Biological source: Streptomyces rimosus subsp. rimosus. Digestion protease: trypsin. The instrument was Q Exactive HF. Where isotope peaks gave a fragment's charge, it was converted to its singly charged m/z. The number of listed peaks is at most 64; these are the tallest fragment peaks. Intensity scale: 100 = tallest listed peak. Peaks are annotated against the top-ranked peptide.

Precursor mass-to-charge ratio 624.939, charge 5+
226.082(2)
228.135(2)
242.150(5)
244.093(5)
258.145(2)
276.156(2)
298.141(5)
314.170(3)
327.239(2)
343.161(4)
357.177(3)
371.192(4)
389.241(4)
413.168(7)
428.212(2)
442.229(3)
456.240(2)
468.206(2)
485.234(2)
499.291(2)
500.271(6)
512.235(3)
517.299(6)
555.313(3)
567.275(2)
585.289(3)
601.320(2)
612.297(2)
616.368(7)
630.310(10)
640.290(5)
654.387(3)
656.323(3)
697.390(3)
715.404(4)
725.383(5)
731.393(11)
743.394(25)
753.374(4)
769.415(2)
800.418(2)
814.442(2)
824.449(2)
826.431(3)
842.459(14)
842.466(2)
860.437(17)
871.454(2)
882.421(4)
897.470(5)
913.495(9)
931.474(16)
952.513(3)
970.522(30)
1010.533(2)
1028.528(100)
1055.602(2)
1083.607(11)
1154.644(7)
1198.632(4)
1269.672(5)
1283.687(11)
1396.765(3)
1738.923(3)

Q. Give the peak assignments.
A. 226.08 [internal NE-H2O], 228.14 [internal VQ], 242.15 [internal QL], 244.09 [internal NE], 258.15 [y2-H2O], 276.16 [y2], 298.14 [internal PAE], 314.17 [internal LAE], 343.16 [internal VNE], 357.18 [internal NEI], 371.19 [internal QLE], 389.24 [y3], 413.17 [internal PAED], 428.21 [internal NEIA], 499.29 [y4-H2O], 500.27 [y4-NH3], 512.24 [internal PAEDV], 517.30 [y4], 612.30 [b6-H2O], 616.37 [y5], 630.31 [b6], 640.29 [internal PAEDVQ], 715.40 [a7], 725.38 [b7-H2O], 731.39 [y6], 743.39 [b7], 824.45 [b8-H2O], 842.46 [b8], 860.44 [y7], 913.50 [b9], 931.47 [y8], 952.51 [b10-H2O], 970.52 [b10], 1028.53 [y9], 1083.61 [b11], 1154.64 [b12], 1198.63 [y11], 1269.67 [y12], 1283.69 [b13], 1396.77 [b14], 1738.92 [b17]

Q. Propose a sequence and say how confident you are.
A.
1. AATKEEIVAGLAEIVNEIAGIPAEDVQLEK, probability 99%

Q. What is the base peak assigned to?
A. m/z 1028.528 is assigned as y9, that is, the last 9 residues (PAEDVQLEK), charge 1+.

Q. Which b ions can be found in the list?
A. b6, b7, b8, b9, b10, b11, b12, b13, b14 and b17.

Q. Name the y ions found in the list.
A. y2, y3, y4, y5, y6, y7, y8, y9, y11 and y12.

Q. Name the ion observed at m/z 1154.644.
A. The annotation at m/z 1154.644 is b12, which stands for the first 12 residues (AATKEEIVAGLA), charge 1+.